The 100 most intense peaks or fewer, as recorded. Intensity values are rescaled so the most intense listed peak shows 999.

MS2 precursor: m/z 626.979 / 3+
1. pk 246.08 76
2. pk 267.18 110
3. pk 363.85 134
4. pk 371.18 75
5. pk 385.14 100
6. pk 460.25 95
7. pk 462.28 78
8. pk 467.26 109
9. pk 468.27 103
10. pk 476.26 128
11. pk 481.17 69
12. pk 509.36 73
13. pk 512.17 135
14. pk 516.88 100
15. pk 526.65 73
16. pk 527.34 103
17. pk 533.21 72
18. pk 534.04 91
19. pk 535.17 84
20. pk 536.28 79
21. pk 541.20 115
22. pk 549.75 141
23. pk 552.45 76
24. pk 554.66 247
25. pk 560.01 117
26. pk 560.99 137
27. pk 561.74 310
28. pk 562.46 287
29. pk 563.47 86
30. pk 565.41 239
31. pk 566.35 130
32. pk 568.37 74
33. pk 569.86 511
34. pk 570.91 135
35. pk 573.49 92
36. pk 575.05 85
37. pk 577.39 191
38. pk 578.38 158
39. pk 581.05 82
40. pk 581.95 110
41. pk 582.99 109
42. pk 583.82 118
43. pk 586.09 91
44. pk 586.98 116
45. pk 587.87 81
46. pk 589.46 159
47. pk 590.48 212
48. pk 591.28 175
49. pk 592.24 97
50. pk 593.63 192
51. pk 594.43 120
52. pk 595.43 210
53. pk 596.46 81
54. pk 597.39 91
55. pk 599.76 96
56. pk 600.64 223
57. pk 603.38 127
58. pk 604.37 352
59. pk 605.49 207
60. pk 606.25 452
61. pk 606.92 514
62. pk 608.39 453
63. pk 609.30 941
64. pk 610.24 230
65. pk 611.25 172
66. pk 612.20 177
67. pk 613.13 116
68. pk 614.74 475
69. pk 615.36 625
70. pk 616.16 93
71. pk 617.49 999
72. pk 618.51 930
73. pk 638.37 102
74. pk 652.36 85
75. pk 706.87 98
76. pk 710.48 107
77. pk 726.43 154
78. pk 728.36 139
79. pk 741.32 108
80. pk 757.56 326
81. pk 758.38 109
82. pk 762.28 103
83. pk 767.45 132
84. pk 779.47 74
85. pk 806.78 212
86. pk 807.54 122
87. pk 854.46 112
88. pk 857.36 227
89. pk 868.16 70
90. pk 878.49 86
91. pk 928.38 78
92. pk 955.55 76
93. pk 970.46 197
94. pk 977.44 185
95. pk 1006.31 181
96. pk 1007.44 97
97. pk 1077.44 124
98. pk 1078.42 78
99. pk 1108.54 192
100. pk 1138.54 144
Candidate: (fo)-THVTHHPISDHEATLR
Chance of being right: 0.40
Also possible: (fo)-THVTHHPLSDHEATLR 0.40; T(fo)HVTHHPISDHEATLR 0.10
Fragment annotation for the first candidate: 267.18: b2, 460.25: y4, 467.26: b4, 476.26: b8++, 568.37: b10-H2O++, 569.86: y10++, 577.39: b10++, 589.46: y5, 604.37: b5, 638.37: y11++, 706.87: y12++, 710.48: b12++, 726.43: y6, 741.32: b6, 757.56: y13++, 928.38: y8, 1138.54: y10

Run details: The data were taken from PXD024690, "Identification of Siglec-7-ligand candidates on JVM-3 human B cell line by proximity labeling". The sample under study is from Homo sapiens. Sample details: strain: JVM-3; material: cells; treatment: Siglec-7(R124A)-Fc binding-deficient control bait; extract: streptavidin pull-down of proximity-biotinylated proteins. The protease used was trypsin. MS instrument: LTQ Orbitrap Elite | fragmentation: CID. Fragment m/z values are accurate only to about 0.5.